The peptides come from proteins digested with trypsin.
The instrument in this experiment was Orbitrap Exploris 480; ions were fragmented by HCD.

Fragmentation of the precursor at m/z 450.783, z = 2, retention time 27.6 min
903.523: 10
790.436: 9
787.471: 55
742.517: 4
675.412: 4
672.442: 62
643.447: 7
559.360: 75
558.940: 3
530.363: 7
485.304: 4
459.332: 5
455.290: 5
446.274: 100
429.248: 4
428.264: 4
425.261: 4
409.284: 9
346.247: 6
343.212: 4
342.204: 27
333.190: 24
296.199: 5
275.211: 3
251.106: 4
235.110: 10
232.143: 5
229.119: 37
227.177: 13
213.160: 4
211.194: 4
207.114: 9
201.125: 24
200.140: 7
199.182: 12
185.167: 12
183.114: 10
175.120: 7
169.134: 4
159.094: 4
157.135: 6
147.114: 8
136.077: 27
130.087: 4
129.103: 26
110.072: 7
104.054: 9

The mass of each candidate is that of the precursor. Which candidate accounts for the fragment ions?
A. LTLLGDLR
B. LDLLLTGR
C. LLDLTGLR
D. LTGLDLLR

B. The b and y ion matches total 2 for A, 10 for B, 7 for C and 2 for D.

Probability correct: 99%
Peak assignments: 175.120 y1 | 199.182 LL-CO internal | 201.125 a2 | 227.177 LL internal | 229.119 b2 | 232.143 y2 | 333.190 y3 | 342.204 b3 | 428.264 y4-H2O | 429.248 y4-NH3 | 446.274 y4 | 455.290 b4 | 559.360 y5 | 672.442 y6 | 787.471 y7